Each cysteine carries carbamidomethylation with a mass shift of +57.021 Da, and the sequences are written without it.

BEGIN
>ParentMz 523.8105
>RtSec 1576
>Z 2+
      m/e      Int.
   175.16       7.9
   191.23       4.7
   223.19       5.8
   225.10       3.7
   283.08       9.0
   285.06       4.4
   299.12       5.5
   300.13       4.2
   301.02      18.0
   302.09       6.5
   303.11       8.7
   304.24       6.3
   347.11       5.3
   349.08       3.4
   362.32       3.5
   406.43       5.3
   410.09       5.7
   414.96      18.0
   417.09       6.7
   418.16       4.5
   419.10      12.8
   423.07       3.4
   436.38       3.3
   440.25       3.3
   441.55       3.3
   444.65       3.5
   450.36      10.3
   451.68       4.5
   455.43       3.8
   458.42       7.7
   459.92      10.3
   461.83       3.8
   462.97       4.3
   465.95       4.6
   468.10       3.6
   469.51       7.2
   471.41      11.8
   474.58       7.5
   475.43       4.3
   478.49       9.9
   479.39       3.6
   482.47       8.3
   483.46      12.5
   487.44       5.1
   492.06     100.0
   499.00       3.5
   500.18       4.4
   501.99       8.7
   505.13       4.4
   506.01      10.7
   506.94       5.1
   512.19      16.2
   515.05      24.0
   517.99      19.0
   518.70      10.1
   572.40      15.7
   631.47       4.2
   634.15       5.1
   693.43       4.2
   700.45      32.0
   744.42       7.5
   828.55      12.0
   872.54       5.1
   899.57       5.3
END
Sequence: M[Oxidation]AKKNAIVR
Reliability: 0.99
Alternative assignments: none found
Monoisotopic mass: 1045.6066 Da; Share of listed intensity explained: 23%; Observed mass: 1045.606 Da
Ions assigned: 700.45 y6 | 515.05 precursor-H2O++ | 414.96 y7++ | 572.40 y5 | 828.55 y7 | 450.36 y8++ | 175.16 y1 | 347.11 b3 | 899.57 y8 | 872.54 b8

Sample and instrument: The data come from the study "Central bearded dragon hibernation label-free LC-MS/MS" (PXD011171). Organism of origin: Pogona vitticeps. The enzyme used for digestion was trypsin. The mass spectrometer was Orbitrap Fusion Lumos. MS2 resolution: low (0.5 m/z tolerance).